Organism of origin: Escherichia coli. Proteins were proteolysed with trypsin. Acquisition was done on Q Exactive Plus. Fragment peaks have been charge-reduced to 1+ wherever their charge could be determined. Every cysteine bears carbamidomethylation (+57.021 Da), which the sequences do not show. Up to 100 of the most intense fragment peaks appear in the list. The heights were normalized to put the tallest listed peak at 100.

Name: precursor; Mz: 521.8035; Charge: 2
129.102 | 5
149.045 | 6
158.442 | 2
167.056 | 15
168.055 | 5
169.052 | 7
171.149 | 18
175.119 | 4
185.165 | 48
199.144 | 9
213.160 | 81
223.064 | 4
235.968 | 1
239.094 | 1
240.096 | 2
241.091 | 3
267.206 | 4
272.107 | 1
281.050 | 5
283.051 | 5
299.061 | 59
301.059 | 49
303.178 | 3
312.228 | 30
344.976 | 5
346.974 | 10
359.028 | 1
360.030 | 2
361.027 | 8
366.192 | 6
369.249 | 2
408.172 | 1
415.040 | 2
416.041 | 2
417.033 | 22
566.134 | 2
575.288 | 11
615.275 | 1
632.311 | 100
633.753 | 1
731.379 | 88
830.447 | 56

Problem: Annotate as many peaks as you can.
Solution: 175.119 -> y1, 303.178 -> y3, 575.288 -> y6, 632.311 -> y7, 731.379 -> y8, 366.192 -> y8++, 830.447 -> y9, 213.160 -> b2, 312.228 -> b3, 185.165 -> a2, 171.149 -> VV-CO internal, 199.144 -> VV internal, 369.249 -> LVVG internal

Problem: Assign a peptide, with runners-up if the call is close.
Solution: VLVVGGSQGAR (0.99)

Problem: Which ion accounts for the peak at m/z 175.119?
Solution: What appears at m/z 175.119 is y1, namely the last residue (R), charge 1+.

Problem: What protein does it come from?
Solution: UDP-N-acetylglucosamine--N-acetylmuramyl-(pentapeptide) pyrophosphoryl-undecaprenol N-acetylglucosamine transferase (murG, Q8X9Y8), residues 185 to 195.